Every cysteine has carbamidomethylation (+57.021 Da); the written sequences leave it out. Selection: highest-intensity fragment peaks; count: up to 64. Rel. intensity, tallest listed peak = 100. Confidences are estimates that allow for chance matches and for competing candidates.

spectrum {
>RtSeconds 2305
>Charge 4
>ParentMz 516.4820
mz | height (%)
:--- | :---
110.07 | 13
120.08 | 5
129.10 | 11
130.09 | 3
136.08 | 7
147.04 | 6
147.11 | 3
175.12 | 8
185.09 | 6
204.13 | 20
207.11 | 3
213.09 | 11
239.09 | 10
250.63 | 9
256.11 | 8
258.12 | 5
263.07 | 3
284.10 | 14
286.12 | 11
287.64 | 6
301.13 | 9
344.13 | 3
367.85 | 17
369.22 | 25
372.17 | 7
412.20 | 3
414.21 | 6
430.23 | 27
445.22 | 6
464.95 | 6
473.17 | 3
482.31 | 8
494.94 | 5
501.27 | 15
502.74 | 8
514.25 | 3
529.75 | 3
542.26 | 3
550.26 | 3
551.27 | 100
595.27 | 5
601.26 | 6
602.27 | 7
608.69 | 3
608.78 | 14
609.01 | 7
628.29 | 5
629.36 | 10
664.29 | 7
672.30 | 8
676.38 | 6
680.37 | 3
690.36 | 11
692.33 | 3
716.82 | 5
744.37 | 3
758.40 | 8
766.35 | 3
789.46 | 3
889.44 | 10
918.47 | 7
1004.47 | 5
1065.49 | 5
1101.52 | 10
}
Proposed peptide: [Carbamyl]-YHMVCLDPDMEKAPEGK
Posterior probability: 99%
Molecular formula: C87H135N23O29S3 | Mass error: +1.5 ppm | From protein: Chromodomain-helicase-DNA-binding protein 4 (CHD4, Q14839) | Residues: 392-408 | Protein's organism: Homo sapiens | Observed mass: 2061.899 Da
Annotated peaks: 110.07 imm H, 129.10 y1-H2O, 130.09 y1-NH3, 136.08 imm Y, 147.11 y1, 185.09 internal-DP-CO, 204.13 y2, 213.09 internal-DP, 344.13 internal-PDM, 367.85 y10(3+), 430.23 y4, 445.22 y8(2+), 473.17 internal-PDME, 501.27 y5, 502.74 y9(2+), 542.26 y10-H2O(2+), 551.27 y10(2+), 601.26 internal-PDMEK, 608.78 y11(2+), 629.36 y6, 672.30 internal-PDMEKA, 758.40 y7, 889.44 y8, 1004.47 y9, 1101.52 y10

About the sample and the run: Derived from Homo sapiens. Fragment ions were generated by HCD.